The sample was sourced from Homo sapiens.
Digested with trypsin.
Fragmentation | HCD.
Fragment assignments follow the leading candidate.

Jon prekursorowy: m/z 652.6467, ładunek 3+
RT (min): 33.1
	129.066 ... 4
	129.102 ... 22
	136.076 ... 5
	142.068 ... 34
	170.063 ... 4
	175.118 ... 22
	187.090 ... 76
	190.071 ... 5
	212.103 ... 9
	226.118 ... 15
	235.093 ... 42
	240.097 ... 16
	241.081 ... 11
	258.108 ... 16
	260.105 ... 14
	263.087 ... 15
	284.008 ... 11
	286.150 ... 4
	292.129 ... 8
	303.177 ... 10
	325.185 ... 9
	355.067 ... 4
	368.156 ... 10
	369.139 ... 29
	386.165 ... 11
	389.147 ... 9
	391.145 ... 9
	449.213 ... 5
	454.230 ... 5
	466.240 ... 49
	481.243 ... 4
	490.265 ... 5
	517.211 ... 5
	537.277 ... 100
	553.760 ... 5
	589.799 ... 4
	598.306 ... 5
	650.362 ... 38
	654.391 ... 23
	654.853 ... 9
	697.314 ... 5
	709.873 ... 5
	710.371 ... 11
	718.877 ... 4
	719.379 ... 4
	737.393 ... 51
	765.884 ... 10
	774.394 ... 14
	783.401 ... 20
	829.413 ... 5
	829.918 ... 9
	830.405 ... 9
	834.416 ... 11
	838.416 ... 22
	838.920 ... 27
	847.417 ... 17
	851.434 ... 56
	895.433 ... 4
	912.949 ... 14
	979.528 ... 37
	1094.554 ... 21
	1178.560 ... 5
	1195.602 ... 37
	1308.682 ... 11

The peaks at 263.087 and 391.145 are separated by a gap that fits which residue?
It works out to 128.058, which fits glutamine (Q) (residue mass 128.059).

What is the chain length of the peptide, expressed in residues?
It contains 16 residues.

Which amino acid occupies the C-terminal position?
R, arginine.

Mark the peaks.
{"immonium Y": 136.076, "y1": 175.118, "a2": 235.093, "internal QE-H2O": 240.097, "internal QE": 258.108, "internal MQ": 260.105, "b2": 263.087, "y2-NH3": 286.150, "internal YQ": 292.129, "y2": 303.177, "internal QEQ-H2O": 368.156, "internal QEQ": 386.165, "internal MQE": 389.147, "b3": 391.145, "y3-NH3": 449.213, "y3": 466.240, "y8 2+": 490.265, "y4": 537.277, "y10-NH3 2+": 589.799, "y10 2+": 598.306, "y5": 650.362, "y11 2+": 654.853, "y12-H2O 2+": 709.873, "y12-NH3 2+": 710.371, "y12 2+": 718.877, "y6-H2O": 719.379, "y6": 737.393, "y13-H2O 2+": 774.394, "y13 2+": 783.401, "y7-NH3": 834.416, "y14-H2O 2+": 838.416, "y14-NH3 2+": 838.920, "y7": 851.434, "y15 2+": 912.949, "y8": 979.528, "y9": 1094.554, "y10": 1195.602, "y11": 1308.682}

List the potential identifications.
MMQEQITDKNSLAYQR
ID confidence: almost certain
Lower-ranked matches: nothing close

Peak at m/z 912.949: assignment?
m/z 912.949 corresponds to y15 2+, i.e. the last 15 residues (MQEQITDKNSLAYQR), charge 2+.

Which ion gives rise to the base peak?
The signal at m/z 537.277 corresponds to y4, namely the last 4 residues (AYQR), charge 1+.

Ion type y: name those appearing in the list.
y1, y2, y3, y4, y5, y6, y7, y8, y9, y10, y11, y12, y13 and y15.

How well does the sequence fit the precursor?
A theoretical m/z of 652.6486 puts the error at -3.0 ppm.